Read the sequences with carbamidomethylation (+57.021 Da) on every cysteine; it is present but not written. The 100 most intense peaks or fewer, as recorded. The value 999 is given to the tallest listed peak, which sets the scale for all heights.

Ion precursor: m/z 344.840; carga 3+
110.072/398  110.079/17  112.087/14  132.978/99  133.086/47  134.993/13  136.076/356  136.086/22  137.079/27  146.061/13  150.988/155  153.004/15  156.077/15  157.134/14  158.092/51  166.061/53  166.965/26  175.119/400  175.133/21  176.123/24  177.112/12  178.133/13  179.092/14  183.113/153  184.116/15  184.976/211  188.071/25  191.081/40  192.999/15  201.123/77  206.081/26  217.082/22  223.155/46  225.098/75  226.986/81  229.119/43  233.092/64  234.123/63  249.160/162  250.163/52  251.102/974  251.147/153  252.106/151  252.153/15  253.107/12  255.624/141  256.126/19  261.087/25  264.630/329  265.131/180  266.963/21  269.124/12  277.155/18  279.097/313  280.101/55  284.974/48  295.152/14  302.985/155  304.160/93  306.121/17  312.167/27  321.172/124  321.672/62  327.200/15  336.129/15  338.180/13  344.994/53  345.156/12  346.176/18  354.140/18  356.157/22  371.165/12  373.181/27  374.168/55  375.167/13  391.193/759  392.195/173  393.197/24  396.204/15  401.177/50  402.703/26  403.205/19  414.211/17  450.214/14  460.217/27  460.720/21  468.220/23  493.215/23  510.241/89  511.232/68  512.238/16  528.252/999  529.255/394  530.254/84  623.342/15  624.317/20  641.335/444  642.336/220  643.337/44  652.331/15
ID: LDYLHSER, fairly high, 90%
Mods: none
Explained intensity: 78%
Bond coverage: 7 of 7
Source protein: Serine/threonine-protein kinase 25 (STK25, O00506)
Protein positions: 128-135
Neutral mass: 1031.498 Da
Labelled peaks:
110.07	imm. H
112.09	imm. R-NH3
136.08	imm. Y
137.08	imm. Y M+1
158.09	y1-NH3
175.12	y1
176.12	y1 M+1
201.12	a2
217.08	int. SE
225.10	int. HS
229.12	b2
249.16	int. YL-CO
250.16	int. YL-CO M+1
251.10	int. DY-CO
252.11	int. DY-CO M+1
253.11	int. DY-CO M+2
255.62	y4-H2O++
256.13	y4-H2O++ M+1
264.63	y4++
265.13	y4++ M+1
277.16	int. YL
279.10	int. DY
280.10	int. DY M+1
304.16	y2
312.17	y5-H2O++
321.17	y5++
321.67	y5++ M+1
336.13	int. HSE-H2O
338.18	int. LHS
354.14	int. HSE
373.18	y3-H2O
374.17	b3-H2O
391.19	y3
392.20	y3 M+1
393.20	y3 M+2
402.70	y6++
403.21	y6++ M+1
414.21	int. YLH
460.22	y7++
460.72	y7++ M+1
510.24	y4-H2O
528.25	y4
529.26	y4 M+1
530.25	y4 M+2
624.32	b5-H2O
641.34	y5
642.34	y5 M+1
643.34	y5 M+2

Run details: Biological source: Homo sapiens. For these spectra the fragmentation method was HCD.